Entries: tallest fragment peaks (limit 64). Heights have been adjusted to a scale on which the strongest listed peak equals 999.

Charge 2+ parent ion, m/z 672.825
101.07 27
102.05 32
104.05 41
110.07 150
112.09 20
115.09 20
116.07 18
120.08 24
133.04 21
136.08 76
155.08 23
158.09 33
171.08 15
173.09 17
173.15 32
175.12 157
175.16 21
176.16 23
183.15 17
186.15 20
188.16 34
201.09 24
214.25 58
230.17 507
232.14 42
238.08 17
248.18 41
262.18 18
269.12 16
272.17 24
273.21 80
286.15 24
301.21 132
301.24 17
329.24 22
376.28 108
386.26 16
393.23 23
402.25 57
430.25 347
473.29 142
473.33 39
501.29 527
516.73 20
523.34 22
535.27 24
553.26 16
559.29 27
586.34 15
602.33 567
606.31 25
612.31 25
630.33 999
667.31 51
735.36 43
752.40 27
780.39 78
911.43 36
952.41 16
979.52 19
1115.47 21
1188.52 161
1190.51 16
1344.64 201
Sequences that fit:
1) [TMT6plex]-YC[Carbamidomethyl]NLMMQR | 90%
PTMs: a TMT 6/10/11-plex tag on the N-terminus and carbamidomethylation on C2 | Calculated monoisotopic mass: 1343.6351 Da | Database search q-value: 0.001 | From protein: Ribonuclease 4 (RNASE4, P34096) | Residues the ladder does not order: M6-Q7
Interpreted peaks: 175.12 -> y(1) | 952.41 -> y(7) | 393.23 -> b(1) | 553.26 -> b(2) | 667.31 -> b(3) | 780.39 -> b(4) | 911.43 -> b(5) | 158.09 -> y(1)-NH3 | 286.15 -> y(2)-NH3 | 752.40 -> a(4) | 1344.64 -> precursor | 101.07 -> imm(Q) | 104.05 -> imm(M) | 112.09 -> imm(R-NH3) | 133.04 -> imm(C(cam)) | 136.08 -> imm(Y) | 230.17 -> intact tag

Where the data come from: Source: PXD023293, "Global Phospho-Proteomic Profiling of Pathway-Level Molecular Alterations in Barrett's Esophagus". Sampled organism(s): Homo sapiens. The peptides come from proteins digested with trypsin. Acquired on Q Exactive HF-X. Multiply charged fragments may be listed at their singly charged m/z, since the data were charge-deconvoluted.